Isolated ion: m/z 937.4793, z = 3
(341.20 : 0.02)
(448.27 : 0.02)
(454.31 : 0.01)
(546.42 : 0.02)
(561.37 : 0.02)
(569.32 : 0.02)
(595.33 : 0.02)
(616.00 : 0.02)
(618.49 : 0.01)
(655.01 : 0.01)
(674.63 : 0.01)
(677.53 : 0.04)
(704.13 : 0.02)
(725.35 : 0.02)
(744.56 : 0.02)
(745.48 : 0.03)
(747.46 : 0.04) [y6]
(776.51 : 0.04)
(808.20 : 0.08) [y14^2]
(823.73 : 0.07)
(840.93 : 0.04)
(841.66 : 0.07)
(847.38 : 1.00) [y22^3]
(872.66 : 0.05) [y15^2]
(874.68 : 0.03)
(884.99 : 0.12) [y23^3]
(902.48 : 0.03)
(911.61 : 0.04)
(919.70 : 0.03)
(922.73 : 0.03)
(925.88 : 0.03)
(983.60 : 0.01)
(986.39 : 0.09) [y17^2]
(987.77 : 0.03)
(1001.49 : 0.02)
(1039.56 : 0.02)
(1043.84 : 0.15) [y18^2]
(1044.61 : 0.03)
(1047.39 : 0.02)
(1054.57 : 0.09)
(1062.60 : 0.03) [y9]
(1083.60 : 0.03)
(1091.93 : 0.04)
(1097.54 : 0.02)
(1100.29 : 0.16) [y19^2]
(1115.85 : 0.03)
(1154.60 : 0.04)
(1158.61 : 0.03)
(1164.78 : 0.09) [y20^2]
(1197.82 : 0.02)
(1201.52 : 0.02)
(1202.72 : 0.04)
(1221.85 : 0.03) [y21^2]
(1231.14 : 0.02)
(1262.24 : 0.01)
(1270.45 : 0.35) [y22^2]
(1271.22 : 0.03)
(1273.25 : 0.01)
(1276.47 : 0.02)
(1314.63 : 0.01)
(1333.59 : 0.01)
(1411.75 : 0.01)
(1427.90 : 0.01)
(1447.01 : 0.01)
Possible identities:
  TGLPNELDLNEPERVAESVELMNLK | very high
Calculated monoisotopic mass: 2809.4168 Da
Explained intensity: 62%
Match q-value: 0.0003
Protein match: Lipoyl synthase (lipA, A6QFD6)
Location: 79-103
Organism: Staphylococcus aureus
Order not shown by the fragments: T1-G2, L9-N10, P12-A16, E17-V19, E20-K25

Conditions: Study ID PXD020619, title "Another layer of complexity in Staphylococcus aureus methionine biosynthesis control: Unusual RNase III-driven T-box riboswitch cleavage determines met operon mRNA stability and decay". This sample is of Staphylococcus aureus subsp. aureus str. Newman origin. Conditions of this sample: strain: Newman; material: cells; medium: chemically defined medium without methionine; treatment: methionine addition after methionine deprivation; dose: 10 mM methionine. Cleavage enzyme: trypsin. The fragment scans are low resolution (about ±0.5 m/z).